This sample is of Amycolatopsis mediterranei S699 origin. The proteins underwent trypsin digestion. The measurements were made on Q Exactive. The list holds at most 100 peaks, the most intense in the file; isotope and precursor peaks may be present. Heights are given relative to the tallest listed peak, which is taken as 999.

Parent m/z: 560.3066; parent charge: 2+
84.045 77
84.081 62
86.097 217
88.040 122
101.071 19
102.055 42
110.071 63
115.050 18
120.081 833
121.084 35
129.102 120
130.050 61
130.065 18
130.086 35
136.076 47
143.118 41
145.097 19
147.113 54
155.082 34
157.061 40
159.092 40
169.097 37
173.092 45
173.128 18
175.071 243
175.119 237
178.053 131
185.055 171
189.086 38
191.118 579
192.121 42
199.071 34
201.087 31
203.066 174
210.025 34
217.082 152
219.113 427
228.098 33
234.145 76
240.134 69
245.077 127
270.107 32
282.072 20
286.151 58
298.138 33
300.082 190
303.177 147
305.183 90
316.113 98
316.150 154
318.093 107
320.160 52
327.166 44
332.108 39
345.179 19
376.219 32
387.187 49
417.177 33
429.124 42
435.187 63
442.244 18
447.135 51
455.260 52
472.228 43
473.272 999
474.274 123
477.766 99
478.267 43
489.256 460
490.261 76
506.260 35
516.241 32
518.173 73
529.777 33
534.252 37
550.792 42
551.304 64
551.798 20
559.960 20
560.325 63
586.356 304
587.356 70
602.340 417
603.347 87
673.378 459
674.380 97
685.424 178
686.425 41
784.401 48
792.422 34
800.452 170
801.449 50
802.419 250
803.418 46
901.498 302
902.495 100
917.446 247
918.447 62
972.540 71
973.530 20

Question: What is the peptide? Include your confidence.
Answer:
* FATDVIPAASK | 99%

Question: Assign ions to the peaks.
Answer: 147.113 -> y1; 234.145 -> y2; 305.183 -> y3; 376.219 -> y4; 473.272 -> y5; 586.356 -> y6; 685.424 -> y7; 800.452 -> y8; 901.498 -> y9; 972.540 -> y10; 219.113 -> b2; 320.160 -> b3; 435.187 -> b4; 534.252 -> b5; 129.102 -> y1-H2O; 130.086 -> y1-NH3; 455.260 -> y5-H2O; 442.244 -> y9-H2O++; 477.766 -> y10-H2O++; 417.177 -> b4-H2O; 516.241 -> b5-H2O; 191.118 -> a2; 506.260 -> a5; 551.304 -> prec-H2O++; 145.097 -> internal AT-CO; 155.082 -> internal AT-H2O; 169.097 -> internal PA; 173.092 -> internal AT; 189.086 -> internal TD-CO; 199.071 -> internal TD-H2O; 217.082 -> internal TD; 240.134 -> internal PAA; 298.138 -> internal TDV-H2O; 316.150 -> internal TDV; 327.166 -> internal PAAS; 387.187 -> internal ATDV; 84.081 -> K-NH3 immonium; 86.097 -> L/I immonium; 88.040 -> D immonium; 120.081 -> F immonium; 121.084 -> F immonium isotope; 192.121 -> a2 isotope; 474.274 -> y5 isotope; 478.267 -> y10-H2O++ isotope; 587.356 -> y6 isotope; 686.425 -> y7 isotope; 801.449 -> y8 isotope; 902.495 -> y9 isotope
Looks chimeric with: DSDEALWQR (2+, m/z 560.26): 175.119 -> y1; 203.066 -> b2; 303.177 -> y2; 318.093 -> b3; 447.135 -> b4; 489.256 -> y3; 518.173 -> b5; 602.340 -> y4; 673.378 -> y5; 802.419 -> y6; 917.446 -> y7